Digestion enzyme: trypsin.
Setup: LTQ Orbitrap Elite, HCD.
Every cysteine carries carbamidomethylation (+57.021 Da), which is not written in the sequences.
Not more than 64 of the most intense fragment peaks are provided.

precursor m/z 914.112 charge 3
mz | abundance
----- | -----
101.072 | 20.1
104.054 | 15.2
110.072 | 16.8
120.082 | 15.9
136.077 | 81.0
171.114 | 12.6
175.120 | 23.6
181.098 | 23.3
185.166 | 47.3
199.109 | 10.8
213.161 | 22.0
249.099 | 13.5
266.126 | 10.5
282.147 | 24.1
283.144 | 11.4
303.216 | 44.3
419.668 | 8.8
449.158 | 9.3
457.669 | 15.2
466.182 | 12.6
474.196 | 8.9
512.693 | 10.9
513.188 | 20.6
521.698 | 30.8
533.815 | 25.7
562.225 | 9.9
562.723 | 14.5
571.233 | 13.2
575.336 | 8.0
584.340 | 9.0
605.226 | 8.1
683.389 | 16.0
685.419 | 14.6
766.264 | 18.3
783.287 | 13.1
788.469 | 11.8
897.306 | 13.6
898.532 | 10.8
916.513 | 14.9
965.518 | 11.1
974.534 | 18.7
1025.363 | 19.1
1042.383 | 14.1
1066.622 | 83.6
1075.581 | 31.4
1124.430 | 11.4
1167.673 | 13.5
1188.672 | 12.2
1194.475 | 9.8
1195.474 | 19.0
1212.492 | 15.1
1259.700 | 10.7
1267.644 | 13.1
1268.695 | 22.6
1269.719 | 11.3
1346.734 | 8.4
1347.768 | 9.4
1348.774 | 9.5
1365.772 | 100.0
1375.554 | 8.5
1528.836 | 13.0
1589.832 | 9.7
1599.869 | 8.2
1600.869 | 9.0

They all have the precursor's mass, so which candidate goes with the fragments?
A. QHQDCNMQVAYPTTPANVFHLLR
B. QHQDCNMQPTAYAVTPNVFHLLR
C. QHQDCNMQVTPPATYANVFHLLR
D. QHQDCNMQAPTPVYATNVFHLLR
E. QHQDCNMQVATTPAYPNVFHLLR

The peptide is QHQDCNMQVAYPTTPANVFHLLR (A).

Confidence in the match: 99%
Explained peaks: 1365.772 -> y12, 1066.622 -> y9, 136.077 -> imm(Y), 521.698 -> b8(2+), 533.815 -> y9(2+), 175.120 -> y1, 181.098 -> PT-H2O internal, 513.188 -> b8-NH3(2+), 101.072 -> a1, 1025.363 -> b8-NH3, 1195.474 -> b10-NH3, 766.264 -> b6-NH3, 110.072 -> imm(H), 683.389 -> y12(2+), 120.082 -> imm(F), 457.669 -> b7(2+), 104.054 -> imm(M), 1212.492 -> b10, 685.419 -> y5, 562.723 -> b9-NH3(2+), 1042.383 -> b8, 897.306 -> b7-NH3, 249.099 -> b2-NH3, 1167.673 -> y10, 571.233 -> b9(2+), 783.287 -> b6, 1528.836 -> y13, 171.114 -> VA internal, 283.144 -> PAN internal, 1124.430 -> b9-NH3, 512.693 -> b8-H2O(2+), 199.109 -> PT internal, 898.532 -> y7, 266.126 -> b2, 562.225 -> b9-H2O(2+), 1194.475 -> b10-H2O, 1348.774 -> y12-H2O 13C, 1347.768 -> y12-H2O, 449.158 -> b7-NH3(2+), 1600.869 -> y14 13C, 584.340 -> y10(2+), 1375.554 -> b11, 1599.869 -> y14, 575.336 -> y10-H2O(2+)